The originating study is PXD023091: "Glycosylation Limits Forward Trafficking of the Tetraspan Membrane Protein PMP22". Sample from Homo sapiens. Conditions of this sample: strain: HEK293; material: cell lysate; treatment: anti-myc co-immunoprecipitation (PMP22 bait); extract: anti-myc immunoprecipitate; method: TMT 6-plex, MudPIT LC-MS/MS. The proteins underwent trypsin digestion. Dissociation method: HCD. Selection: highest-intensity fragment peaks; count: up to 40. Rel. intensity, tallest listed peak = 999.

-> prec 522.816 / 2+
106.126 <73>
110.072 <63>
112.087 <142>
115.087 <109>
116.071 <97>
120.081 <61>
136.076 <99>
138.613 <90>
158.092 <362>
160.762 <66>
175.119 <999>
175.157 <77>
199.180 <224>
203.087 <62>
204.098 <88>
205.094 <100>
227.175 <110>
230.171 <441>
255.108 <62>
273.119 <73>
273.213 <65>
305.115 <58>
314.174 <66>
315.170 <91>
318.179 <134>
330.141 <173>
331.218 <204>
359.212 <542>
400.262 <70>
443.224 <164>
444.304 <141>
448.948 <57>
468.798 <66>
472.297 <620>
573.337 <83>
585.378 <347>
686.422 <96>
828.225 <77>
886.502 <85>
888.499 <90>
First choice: not identified